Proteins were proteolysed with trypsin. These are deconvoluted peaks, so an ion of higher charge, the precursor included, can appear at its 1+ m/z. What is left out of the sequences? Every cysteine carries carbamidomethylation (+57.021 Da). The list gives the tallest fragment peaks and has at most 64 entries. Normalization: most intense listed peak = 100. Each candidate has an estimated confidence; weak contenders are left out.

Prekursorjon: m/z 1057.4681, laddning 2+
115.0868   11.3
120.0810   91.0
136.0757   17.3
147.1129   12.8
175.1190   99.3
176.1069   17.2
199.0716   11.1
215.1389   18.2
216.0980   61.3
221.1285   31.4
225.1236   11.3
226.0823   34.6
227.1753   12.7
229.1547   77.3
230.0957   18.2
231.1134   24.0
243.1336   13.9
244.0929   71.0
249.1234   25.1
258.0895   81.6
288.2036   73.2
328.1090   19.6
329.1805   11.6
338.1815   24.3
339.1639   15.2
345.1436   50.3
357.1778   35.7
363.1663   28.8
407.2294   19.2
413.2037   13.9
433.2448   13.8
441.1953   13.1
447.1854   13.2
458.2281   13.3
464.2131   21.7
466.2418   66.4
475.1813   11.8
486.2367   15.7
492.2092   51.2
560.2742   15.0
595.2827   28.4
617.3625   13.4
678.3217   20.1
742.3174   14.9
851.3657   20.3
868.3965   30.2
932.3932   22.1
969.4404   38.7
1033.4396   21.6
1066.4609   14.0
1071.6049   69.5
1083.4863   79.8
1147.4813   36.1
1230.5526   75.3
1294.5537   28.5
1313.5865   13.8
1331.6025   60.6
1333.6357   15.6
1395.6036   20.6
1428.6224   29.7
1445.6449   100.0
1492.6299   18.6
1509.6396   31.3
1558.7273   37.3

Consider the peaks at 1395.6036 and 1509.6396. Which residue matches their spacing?
The gap is 114.0360, which matches asparagine (N), residue mass 114.0429.

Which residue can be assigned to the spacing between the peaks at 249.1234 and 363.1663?
That is a gap of 114.0429, so it matches asparagine (N) (residue mass 114.0429).

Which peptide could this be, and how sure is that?
1. FTNELNTFNTW(kyn)M(ox)EGAYR, probable

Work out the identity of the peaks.
1445.64 y12-CH4SO, 175.12 y1, 120.08 imm(F), 1083.49 y9-CH4SO, 1230.55 y10-CH4SO, 466.24 y4, 1331.60 y11-CH4SO, 492.21 b4, 345.14 internal TNE, 969.44 y8-CH4SO, 1558.73 y13-CH4SO, 1147.48 y9, 357.18 internal NEL, 221.13 a2, 1509.64 y12, 868.40 y7-CH4SO, 363.17 b3, 1294.55 y10, 595.28 y5, 249.12 b2, 338.18 y2, 231.11 b2-H2O, 932.39 y7, 464.21 a4, 1033.44 y8, 1395.60 y11, 678.32 y6-CH4SO, 136.08 imm(Y), 339.16 internal NEL-H2O, 742.32 y6, 458.23 internal TNEL, 475.18 b4-NH3, 329.18 internal LNT

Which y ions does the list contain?
y1, y2, y4, y5, y6, y7, y8, y9, y10, y11 and y12.

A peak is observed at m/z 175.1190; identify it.
What appears at m/z 175.1190 is y1, namely the last residue (R), charge 1+.

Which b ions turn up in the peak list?
b2, b3 and b4.